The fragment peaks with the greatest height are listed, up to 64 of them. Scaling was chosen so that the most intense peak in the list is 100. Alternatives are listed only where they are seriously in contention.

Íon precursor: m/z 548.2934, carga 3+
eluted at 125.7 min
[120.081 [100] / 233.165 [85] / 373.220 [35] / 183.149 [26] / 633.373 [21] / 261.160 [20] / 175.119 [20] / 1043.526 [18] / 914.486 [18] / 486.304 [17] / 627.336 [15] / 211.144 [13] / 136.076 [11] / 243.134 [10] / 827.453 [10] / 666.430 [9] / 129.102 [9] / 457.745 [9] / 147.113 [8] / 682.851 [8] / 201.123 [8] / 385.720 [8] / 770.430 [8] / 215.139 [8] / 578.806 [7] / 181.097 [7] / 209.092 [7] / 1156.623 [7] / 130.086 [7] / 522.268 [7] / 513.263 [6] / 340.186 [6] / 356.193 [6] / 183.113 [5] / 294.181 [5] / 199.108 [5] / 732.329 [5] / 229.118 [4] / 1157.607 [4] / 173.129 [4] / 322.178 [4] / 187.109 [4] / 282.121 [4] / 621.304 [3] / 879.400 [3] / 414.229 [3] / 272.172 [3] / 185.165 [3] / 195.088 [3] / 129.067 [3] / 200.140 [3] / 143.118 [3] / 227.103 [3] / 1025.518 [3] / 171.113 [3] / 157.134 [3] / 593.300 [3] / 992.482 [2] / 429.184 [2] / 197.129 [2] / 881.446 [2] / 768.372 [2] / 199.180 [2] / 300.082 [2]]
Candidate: FIEPLESGHFLPTR
Conf.: secure
Modified residues: none
Monoisotopic mass: 1641.8515 Da
Matched intensity: 81%
Cleavages seen: 11 of 13
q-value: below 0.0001
Protein match: UBR-type domain-containing protein (ubr-4, A0A0S4XR36)
Position in protein: 1393-1406
Order not fixed by the main ion series: F1-I2, P12-T13
Fragment annotation:
mz,ion
175.12,y1+
373.22,y3+
486.30,y4+
633.37,y5+
770.43,y6+
385.72,y6++
827.45,y7+
414.23,y7++
914.49,y8+
457.75,y8++
1043.53,y9+
522.27,y9++
578.81,y10++
627.34,y11++
261.16,b2+
356.19,y3-NH3+
1025.52,y9-H2O+
513.26,y9-H2O++
682.85,y12-H2O++
992.48,b9-H2O+
233.17,a2+
171.11,internal PT-CO
181.10,internal PT-H2O
183.15,internal PL-CO
195.09,internal GH
199.11,internal PT
209.09,internal EP-H2O
211.14,internal PL
215.14,internal IE-CO
227.10,internal EP
243.13,internal IE
282.12,internal SGH
322.18,internal IEP-H2O
340.19,internal IEP
621.30,internal PLESGH
120.08,imm(F)

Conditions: Organisms in this study: Caenorhabditis elegans and Homo sapiens. The protein sample was treated with trypsin for digestion. Spectra were recorded on Q Exactive HF using HCD fragmentation.